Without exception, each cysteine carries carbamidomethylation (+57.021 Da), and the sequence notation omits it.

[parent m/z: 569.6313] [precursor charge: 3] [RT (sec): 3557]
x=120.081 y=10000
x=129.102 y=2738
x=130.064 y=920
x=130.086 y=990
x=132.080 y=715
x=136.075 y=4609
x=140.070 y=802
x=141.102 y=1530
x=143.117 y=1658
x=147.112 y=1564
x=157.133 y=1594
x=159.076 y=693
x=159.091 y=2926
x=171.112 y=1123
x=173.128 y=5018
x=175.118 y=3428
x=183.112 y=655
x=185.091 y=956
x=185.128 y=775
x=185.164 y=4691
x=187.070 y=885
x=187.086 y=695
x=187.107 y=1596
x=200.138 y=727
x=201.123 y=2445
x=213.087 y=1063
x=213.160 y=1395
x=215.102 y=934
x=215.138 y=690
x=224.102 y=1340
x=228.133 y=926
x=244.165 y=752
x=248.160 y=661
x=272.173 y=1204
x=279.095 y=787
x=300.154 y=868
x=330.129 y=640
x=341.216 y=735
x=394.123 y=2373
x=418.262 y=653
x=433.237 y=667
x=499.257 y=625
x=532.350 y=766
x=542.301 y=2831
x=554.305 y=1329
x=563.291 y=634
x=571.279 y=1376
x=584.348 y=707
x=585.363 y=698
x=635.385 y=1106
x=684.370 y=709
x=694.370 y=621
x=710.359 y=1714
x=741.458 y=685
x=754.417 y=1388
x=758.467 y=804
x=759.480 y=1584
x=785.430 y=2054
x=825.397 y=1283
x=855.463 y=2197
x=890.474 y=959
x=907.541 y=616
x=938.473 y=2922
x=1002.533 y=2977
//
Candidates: {"LVYDDVFTSIHIER": "90%"}
Molecular formula: C78H119N19O24
Monoisotopic mass: 1705.8675 Da
Matched intensity: 38%
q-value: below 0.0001
Source protein: DNA-directed RNA polymerase subunit beta (rpoB, A0T0D7)
Species: Phaeodactylum tricornutum
Precursor neutral mass: 1705.872 Da
Order not fixed by the main ion series: L1-V2, Y3-V6, S9-I10, H11-E13
Peak assignments:
120.081,imm F
136.075,imm Y
175.118,y1
185.164,a2
213.160,b2
330.129,DDV internal
394.123,YDD internal
542.301,y9-H2O(2+)
554.305,y4
754.417,y6
855.463,y7
1002.533,y8

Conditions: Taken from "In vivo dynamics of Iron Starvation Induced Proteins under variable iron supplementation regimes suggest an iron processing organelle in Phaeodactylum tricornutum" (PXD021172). The sample material stems from Phaeodactylum tricornutum. Experimental condition: material: cells. The peptides come from proteins digested with trypsin. MS instrument: Q Exactive Plus.